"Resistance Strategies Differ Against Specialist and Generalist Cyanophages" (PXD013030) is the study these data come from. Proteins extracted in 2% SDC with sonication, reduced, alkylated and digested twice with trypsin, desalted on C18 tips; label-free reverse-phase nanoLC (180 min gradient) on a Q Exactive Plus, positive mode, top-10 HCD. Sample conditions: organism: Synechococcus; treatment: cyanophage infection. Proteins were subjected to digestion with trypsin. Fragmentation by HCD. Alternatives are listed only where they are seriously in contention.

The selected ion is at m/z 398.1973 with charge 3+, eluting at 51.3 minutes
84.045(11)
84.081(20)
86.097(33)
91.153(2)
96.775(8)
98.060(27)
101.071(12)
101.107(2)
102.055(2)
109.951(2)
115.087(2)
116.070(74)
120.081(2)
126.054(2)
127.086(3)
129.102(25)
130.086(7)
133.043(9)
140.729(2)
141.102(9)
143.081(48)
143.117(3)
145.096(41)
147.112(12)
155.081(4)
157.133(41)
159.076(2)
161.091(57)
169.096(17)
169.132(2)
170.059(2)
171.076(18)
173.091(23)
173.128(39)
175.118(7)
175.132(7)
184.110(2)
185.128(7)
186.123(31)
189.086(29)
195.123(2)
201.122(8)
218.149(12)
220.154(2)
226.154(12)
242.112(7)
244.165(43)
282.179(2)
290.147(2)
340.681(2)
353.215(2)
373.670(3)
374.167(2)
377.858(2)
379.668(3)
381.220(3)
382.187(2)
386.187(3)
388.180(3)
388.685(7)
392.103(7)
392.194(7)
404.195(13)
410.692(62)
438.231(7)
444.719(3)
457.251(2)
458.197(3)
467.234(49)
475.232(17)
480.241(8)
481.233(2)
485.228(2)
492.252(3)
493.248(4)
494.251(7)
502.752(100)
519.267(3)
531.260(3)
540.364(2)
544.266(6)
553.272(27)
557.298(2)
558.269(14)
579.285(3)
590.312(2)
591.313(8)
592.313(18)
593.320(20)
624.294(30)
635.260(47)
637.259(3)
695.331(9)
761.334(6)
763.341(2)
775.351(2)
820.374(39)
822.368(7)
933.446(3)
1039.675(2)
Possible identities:
#1 STAIK(+57.02)C(+57.02)AC(+57.02)PK [highly likely, 90%]
Calculated mass: 1191.5740 Da
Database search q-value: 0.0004
Precursor neutral mass: 1191.570 Da
Ions assigned: 84.08 (imm. K-NH3) | 86.10 (imm. L/I) | 101.11 (imm. K) | 129.10 (y1-H2O+) | 130.09 (y1-NH3+) | 133.04 (imm. C(cam)) | 145.10 (internal TA-CO) | 147.11 (y1+) | 155.08 (internal TA-H2O) | 157.13 (internal AI-CO) | 161.09 (a2+) | 171.08 (b2-H2O+) | 173.09 (internal TA) | 185.13 (internal AI) | 189.09 (b2+) | 226.15 (y2-H2O+) | 242.11 (b3-H2O+) | 244.17 (y2+) | 392.10 (internal C(+57.02)AC(+57.02)) | 392.19 (precursor-H2O+++) | 404.20 (y3+) | 410.69 (y6++) | 467.23 (y7++) | 475.23 (y4+) | 502.75 (y8++) | 544.27 (y9-H2O++) | 553.27 (y9++) | 635.26 (y5+) | 820.37 (y6+)